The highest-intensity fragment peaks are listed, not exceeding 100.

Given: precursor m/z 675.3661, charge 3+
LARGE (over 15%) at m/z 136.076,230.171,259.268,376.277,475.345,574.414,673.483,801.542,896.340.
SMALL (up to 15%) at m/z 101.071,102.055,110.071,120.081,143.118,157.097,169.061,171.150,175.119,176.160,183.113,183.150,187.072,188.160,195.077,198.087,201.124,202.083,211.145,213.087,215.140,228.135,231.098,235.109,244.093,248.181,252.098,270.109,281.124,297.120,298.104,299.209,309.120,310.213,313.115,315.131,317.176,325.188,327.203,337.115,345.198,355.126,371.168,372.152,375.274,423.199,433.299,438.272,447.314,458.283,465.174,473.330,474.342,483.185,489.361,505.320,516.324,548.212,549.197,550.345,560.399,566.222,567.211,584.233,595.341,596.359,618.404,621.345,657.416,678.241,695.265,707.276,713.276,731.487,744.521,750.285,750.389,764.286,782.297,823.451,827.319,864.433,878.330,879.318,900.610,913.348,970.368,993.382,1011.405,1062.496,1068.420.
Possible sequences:
* (+229.16)-DIYENESLNVLEK(+229.16) [90%]
Theoretical neutral mass: 2023.0879 Da | Intensity explained: 20% | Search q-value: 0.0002 | Residues whose order the peaks leave open: S7-V10
Fragment matches: Imm-E 102.055; Imm-Y 136.076; tag ion 230.171; b1 345.198; y1 376.277; b2 458.283; y2 505.320; y7++ 516.324; y3 618.404; b3 621.345; b4 750.389; b5 864.433; b7-H2O 1062.496

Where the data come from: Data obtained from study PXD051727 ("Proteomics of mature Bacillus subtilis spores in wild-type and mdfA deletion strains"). Sampled organism(s): Bacillus subtilis PY79. The digesting enzyme was trypsin. MS instrument: Orbitrap Fusion.